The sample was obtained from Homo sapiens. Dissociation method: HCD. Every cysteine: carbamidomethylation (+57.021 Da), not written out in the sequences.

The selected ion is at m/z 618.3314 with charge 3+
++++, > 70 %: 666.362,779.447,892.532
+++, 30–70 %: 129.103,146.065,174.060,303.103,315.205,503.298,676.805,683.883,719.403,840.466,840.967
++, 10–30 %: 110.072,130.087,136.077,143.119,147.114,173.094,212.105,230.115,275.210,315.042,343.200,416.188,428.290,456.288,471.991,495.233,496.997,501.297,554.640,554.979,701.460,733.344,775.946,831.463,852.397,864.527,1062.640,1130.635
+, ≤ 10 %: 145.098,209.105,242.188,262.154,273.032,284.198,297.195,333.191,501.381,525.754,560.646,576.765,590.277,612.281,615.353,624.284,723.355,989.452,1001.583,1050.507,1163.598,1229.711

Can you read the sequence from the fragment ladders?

For precursor m/z 618.3314 and charge 3+: neutral mass 1851.972 Da.

y ladder as read from the C-terminus, with water plus a proton (19.018) as the base:
y1 147.114: +128.096 = K
y2 275.210: +128.096 = K
y4 501.381: +226.171 = tentatively L/I + L/I
y6 701.460: +200.079 = a gap that may be A + E (this step gives no order)
y7 864.527: +163.067 = Y
y8 1001.583: +137.056 = H
y9 1130.635: +129.052 = E
MH+ minus the last y ion: 722.34 = a gap of unknown composition

We read the b series from the N-terminus, starting from a proton (1.007):
b1 174.060: +173.053 = M with the terminal +42.01
b2 303.103: +129.043 = E
b3 416.188: +113.085 = L/I
b5 624.284: +208.096 = a gap that may be A + H (this step gives no order)
b6 723.355: +99.071 = V
b7 852.397: +129.042 = E
b8 989.452: +137.055 = H

Result: [Acetyl]-MEL<gap 208.096>VEHY<gap 200.079><gap 226.171>KK, incomplete where a mass is shown. Read L as L or I.

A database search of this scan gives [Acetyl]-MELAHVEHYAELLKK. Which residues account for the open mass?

208.096: AH, 208.096 by calculation
200.079: AE, 200.080 by calculation
226.171: LL, 226.168 by calculation
The whole peptide comes to 1851.955 Da, against 1851.972 measured.

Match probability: 0.99
Identified fragments: y1-H2O+ 129.103 | y12++ 719.403 | y14++ M+1 840.967 | a1+ 146.065 | b2+ 303.103 | b11++ 676.805 | b1+ 174.060 | y14++ 840.466 | y11++ 683.883 | y13++ 775.946 | y6+ 701.460 | imm. H 110.072 | y1+ 147.114 | y7+ 864.527 | y14-H2O++ 831.463 | b7+ 852.397 | b8++ 495.233 | b3+ 416.188 | imm. Y 136.077 | b12++ 733.344 | y2+ 275.210 | y1-NH3+ 130.087 | y9+ 1130.635 | y8++ 501.297 | b10++ 612.281 | internal-AH 209.105 | b8+ 989.452 | y8+ 1001.583 | internal-LK 242.188 | y4+ 501.381 | b6+ 723.355 | b5+ 624.284 | y10++ 615.353 | b9++ 576.765 | y14+++ 560.646